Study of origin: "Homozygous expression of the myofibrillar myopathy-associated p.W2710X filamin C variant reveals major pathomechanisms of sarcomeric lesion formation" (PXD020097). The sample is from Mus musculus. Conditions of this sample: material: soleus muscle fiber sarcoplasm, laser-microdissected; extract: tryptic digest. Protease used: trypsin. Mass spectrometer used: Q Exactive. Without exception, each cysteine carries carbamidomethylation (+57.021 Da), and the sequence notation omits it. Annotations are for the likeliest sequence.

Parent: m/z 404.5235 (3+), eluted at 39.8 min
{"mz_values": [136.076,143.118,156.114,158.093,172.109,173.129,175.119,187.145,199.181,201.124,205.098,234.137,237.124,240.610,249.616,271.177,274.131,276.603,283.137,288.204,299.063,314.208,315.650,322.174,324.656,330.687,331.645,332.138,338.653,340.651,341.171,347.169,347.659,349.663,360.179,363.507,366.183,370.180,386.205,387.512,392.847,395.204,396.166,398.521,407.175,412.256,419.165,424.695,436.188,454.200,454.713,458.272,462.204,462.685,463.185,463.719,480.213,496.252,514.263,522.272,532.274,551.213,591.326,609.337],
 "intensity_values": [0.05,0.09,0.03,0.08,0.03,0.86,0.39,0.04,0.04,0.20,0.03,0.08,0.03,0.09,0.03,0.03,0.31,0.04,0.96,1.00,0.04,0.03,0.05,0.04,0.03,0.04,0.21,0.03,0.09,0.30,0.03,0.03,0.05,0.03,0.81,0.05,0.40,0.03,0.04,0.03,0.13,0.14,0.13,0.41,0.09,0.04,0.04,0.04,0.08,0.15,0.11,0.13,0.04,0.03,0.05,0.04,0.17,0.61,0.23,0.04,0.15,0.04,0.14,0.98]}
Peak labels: 175.119: y1 +R | 288.204: y2 +L | 532.274: y4 +ED | 330.687: y5^2+ +K | 407.175: y6^2+ +D(+37.95) | 463.719: y7^2+ +I | 366.183: y9^3+ +GI | 340.651: b6^2+ | 462.685: b8^2+ +ED | 158.093: y1-NH3 | 271.177: y2-NH3 | 386.205: y3-NH3 | 514.263: y4-H2O | 322.174: y5-NH3^2+ | 454.713: y7-H2O^2+ | 331.645: b6-H2O^2+ | 332.138: b6-NH3^2+ | 396.166: b7-H2O^2+ | 398.521: precursor-H2O^3+
Interpretation: DGIIDKEDLR with a calcium ion in place of two protons (+37.947 Da); the site is not settled 0.90
Neutral mass: 1210.549 Da